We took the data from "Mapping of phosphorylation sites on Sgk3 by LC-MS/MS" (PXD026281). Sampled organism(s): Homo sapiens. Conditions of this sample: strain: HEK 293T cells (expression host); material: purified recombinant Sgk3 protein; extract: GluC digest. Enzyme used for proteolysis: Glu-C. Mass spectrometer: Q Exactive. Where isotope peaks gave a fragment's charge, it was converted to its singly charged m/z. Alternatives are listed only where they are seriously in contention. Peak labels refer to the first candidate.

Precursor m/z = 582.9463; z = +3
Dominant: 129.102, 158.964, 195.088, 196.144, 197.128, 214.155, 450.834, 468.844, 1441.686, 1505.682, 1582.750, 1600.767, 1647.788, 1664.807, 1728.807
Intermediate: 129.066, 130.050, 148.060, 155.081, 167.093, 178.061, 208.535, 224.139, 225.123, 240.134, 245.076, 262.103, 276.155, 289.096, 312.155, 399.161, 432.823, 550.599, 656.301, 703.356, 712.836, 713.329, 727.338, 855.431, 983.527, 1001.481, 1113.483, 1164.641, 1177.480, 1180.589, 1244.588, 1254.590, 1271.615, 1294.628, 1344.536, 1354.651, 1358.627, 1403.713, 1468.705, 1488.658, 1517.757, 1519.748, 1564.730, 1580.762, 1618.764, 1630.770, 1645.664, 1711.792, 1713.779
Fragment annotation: {"130.050": "y1-H2O", "148.060": "y1", "214.155": "a2", "224.139": "b2-H2O", "225.123": "b2-NH3", "245.076": "y2-NH3", "262.103": "y2", "312.155": "b3-NH3", "399.161": "y3", "656.301": "y5", "727.338": "y6", "855.431": "y7", "983.527": "y8", "1254.590": "y10-NH3", "1271.615": "y10", "1354.651": "y11-CH4SO", "1441.686": "y12-CH4SO", "1468.705": "b12-NH3", "1488.658": "y12-NH3", "1505.682": "y12", "1582.750": "b13-NH3", "1600.767": "y13-H2O", "1618.764": "y13"}
Call: QISM(+15.99)C(+57.02)QKKAKEHNE
Estimated probability: 0.99
Bonds covered: 10 of 13; Protein: Peptidyl-prolyl cis-trans isomerase FKBP5 (FKBP5, Q13451); Species: Homo sapiens; Neutral mass: 1745.817 Da; Peptide ends: one end was not made by the enzyme; Residues the ladder does not order: S3-M4, C5-Q6, K10-E11